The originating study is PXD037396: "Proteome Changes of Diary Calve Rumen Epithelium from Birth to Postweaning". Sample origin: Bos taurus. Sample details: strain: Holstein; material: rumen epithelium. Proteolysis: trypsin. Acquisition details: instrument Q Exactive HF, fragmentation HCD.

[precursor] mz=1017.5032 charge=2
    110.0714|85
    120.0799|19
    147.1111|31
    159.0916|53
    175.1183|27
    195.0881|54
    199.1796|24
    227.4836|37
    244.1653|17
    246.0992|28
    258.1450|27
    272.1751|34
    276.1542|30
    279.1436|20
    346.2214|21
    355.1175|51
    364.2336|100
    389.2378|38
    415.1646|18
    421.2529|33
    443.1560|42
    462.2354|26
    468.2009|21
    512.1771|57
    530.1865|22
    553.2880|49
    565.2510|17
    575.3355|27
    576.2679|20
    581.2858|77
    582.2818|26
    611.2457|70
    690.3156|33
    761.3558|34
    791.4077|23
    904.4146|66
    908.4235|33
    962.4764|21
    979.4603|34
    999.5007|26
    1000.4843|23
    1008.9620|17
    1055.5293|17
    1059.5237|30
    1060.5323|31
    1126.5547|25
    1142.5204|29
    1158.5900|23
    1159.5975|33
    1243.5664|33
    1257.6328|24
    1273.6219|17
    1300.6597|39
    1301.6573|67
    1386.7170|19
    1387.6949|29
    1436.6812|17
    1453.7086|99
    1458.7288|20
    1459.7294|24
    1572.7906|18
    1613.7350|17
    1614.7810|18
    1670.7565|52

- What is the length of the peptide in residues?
  It contains 17 residues.

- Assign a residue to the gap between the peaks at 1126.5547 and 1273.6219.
  The gap equals 147.0672 and corresponds to phenylalanine (F), which has a residue mass of 147.0684.

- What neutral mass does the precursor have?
  The value is 2032.992 Da, the product of (m/z − 1.00728) and 2.

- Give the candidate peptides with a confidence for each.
  LIHGC(+57.02)PITYAFANNWEK, 99%

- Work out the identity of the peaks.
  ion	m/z
immonium H	110.0714
immonium F	120.0799
y1+	147.1111
immonium W	159.0916
internal HG	195.0881
a2+	199.1796
y2-H2O+	258.1450
y2+	276.1542
b3-H2O+	346.2214
internal HGC(+57.02)	355.1175
b3+	364.2336
b4+	421.2529
y3+	462.2354
internal IHGC(+57.02)	468.2009
a5+	553.2880
y4+	576.2679
b5+	581.2858
y5+	690.3156
y6+	761.3558
b7+	791.4077
y15++	904.4146
y7+	908.4235
y8+	979.4603
b9+	1055.5293
b10+	1126.5547
y9+	1142.5204
y10+	1243.5664
b11+	1273.6219
y12-NH3+	1436.6812
y12+	1453.7086
b13+	1458.7288
b13+ 13C	1459.7294
y13+	1613.7350
y14+	1670.7565

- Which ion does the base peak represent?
  The identity of the m/z 364.2336 peak is b3+: the first 3 residues (LIH), charge 1+.